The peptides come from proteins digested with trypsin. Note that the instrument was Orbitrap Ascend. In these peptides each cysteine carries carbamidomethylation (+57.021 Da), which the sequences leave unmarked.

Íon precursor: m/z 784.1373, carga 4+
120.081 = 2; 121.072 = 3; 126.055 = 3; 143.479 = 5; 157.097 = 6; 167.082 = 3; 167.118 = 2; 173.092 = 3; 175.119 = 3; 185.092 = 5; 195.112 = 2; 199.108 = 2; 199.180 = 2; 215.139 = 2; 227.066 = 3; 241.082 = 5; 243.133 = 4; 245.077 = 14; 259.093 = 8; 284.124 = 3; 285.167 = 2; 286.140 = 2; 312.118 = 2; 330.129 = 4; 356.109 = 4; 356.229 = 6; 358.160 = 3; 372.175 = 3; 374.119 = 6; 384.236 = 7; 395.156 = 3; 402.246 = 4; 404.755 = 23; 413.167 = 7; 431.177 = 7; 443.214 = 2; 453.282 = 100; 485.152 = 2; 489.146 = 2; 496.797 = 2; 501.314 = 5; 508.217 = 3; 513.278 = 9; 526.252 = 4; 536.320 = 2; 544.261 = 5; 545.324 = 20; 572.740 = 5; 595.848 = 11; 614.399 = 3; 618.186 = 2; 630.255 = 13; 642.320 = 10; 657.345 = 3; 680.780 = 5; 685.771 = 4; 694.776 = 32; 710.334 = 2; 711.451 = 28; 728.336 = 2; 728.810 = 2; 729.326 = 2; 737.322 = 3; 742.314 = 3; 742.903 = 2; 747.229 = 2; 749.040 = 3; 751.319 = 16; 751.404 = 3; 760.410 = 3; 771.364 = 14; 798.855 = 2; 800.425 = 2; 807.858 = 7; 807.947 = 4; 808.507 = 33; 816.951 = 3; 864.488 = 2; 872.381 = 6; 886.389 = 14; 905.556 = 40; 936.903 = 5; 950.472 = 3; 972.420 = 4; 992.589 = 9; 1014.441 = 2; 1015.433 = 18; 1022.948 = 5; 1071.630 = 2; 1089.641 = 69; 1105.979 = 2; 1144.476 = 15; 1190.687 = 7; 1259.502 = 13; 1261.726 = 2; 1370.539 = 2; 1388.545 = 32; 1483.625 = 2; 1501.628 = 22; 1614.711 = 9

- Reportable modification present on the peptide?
  No, there is none to report.

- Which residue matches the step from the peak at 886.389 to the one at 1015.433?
  Subtraction gives 129.044, which matches the residue mass of glutamate (E) (129.043).

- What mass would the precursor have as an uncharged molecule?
  Subtract 1.00728 from the m/z and multiply the result by 4: 3132.520 Da.

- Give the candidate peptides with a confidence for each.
  RQVEEEDEEDELIEEATPSPPPIVVQR [secure]

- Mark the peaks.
  157.097	internal PS-CO
167.082	internal PS-H2O
167.118	internal PP-CO
173.092	internal AT
175.119	y1
185.092	internal PS
195.112	internal PP
199.108	internal TP
215.139	internal EL-CO
227.066	internal ED-H2O
241.082	internal EE-H2O
243.133	internal EL
245.077	internal ED
259.093	internal EE
285.167	b2
286.140	internal TPS
312.118	internal EEA-H2O
330.129	internal EEA
356.109	internal EED-H2O
356.229	y6 2+
358.160	internal VEE
372.175	internal IEE
374.119	internal EED
384.236	b3
402.246	y3
404.755	y7 2+
431.177	internal EEAT
443.214	internal IEEA
453.282	y8 2+
489.146	internal DEED
496.797	y9 2+
501.314	y4
508.217	b8 2+
513.278	b4
536.320	y10-H2O 2+
545.324	y10 2+
572.740	b9 2+
595.848	y11 2+
614.399	y5
630.255	b10 2+
642.320	b5
685.771	b11-H2O 2+
694.776	b11 2+
711.451	y6
742.314	b12-H2O 2+
751.319	b12 2+
751.404	y14-H2O 2+
760.410	y14 2+
771.364	b6
798.855	b13-H2O 2+
807.858	b13 2+
807.947	y15-H2O 2+
808.507	y7
816.951	y15 2+
864.488	y16-H2O 2+
872.381	b14 2+
886.389	b7
905.556	y8
936.903	b15 2+
972.420	b16 2+
992.589	y9
1014.441	b17-NH3 2+
1015.433	b8
1022.948	b17 2+
1071.630	y10-H2O
1089.641	y10
1105.979	b19-H2O 2+
1144.476	b9
1190.687	y11
1259.502	b10
1261.726	y12
1370.539	b11-H2O
1388.545	b11
1483.625	b12-H2O
1501.628	b12
1614.711	b13

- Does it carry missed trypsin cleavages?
  1 found, after R1.

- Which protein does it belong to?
  Chromosome condensation protein dpy-27 (dpy-27, P48996), residues 1436 to 1462.

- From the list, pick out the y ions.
  y1, y3, y4, y5, y6, y7, y8, y9, y10, y11, y12, y14 and y15.